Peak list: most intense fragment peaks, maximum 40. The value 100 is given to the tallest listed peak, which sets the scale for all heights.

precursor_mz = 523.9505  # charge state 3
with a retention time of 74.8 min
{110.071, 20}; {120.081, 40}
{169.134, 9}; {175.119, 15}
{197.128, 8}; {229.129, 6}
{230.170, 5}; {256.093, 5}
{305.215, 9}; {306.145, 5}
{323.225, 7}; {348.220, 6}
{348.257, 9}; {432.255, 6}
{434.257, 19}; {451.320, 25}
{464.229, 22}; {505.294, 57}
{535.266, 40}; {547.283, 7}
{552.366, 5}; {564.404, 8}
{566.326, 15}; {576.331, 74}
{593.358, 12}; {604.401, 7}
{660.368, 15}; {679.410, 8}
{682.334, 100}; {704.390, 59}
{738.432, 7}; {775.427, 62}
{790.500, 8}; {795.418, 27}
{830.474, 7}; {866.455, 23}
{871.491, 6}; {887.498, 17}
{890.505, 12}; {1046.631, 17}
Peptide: (+304.21)-EAAQAIFASMAR
Match confidence: near certain
Modifications: a TMTpro tag on the N-terminus | Matched intensity: 70% | Bond coverage: 9 of 11 | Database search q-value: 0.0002 | Measured neutral mass: 1568.830 Da
Fragment matches:
120.081,imm(F)
175.119,y1+
229.129,y2-NH3+
305.215,intact tag
306.145,FAS internal
434.257,b1+
464.229,y4+
505.294,b2+
535.266,y5+
576.331,b3+
682.334,y6+
704.390,b4+
775.427,b5+
795.418,y7+
866.455,y8+
871.491,b6-NH3+

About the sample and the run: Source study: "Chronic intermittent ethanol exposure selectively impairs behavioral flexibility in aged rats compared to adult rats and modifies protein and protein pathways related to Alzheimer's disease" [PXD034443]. Organism of origin: Rattus norvegicus. Conditions of this sample: material: hippocampus; time: aged (70 weeks old at start); tmt mix: ethanol gavage and water gavage rats; fraction: 12. Proteolytic enzyme: trypsin. Measurements were performed with Q Exactive HF as the instrument.